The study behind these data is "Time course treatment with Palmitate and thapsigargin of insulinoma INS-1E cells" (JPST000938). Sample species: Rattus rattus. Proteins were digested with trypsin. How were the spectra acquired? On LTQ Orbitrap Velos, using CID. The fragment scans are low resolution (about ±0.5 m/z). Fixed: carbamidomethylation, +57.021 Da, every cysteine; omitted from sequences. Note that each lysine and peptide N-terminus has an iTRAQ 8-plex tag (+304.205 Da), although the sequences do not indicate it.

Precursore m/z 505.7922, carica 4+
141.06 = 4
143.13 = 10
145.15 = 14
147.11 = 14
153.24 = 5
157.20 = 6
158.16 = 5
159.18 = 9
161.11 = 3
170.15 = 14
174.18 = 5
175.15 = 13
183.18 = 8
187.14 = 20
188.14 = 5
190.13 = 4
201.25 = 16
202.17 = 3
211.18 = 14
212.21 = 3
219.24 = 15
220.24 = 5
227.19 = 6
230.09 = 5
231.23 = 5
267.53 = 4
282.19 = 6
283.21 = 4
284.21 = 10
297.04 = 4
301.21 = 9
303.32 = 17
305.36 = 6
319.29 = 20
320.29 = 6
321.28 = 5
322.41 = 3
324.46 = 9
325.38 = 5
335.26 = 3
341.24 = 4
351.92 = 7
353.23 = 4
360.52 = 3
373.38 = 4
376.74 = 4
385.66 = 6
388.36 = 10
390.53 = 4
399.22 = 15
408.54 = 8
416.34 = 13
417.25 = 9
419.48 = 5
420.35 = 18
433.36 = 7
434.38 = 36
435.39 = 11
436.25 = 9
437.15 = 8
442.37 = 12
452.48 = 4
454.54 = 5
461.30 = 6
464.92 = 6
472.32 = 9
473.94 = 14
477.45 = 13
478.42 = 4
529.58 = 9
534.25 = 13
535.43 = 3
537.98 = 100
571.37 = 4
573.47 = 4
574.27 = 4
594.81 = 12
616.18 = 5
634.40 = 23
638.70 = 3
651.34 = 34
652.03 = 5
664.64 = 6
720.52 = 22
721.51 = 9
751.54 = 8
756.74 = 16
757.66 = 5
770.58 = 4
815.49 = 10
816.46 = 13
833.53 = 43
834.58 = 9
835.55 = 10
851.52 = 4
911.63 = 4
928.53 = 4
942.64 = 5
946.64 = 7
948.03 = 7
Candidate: DNGELLPILKGEN
Estimated confidence: 99%
Mods: only the fixed ones
Elemental formula: C75[13C]14H150N22[15N]2O28
Theoretical neutral mass: 2019.1462 Da
Precursor mass error: -3.2 ppm
Share of listed intensity explained: 35%
Cleavages seen: 7 of 12
Measured neutral mass: 2019.140 Da
Order taken from the database: G3-E4, P7-L9, G11-N13
Matched peaks: y3 319.29, y4 751.54, y7^2+ 537.98, y8^2+ 594.81, y9^2+ 651.34, b1 420.35, b2 534.25, b4 720.52, b5 833.53, b6 946.64, b6^2+ 473.94, y3-18 301.21, b5-18 815.49, b5-17 816.46, b2 isotope 535.43, b4 isotope 721.51, b5 isotope 834.58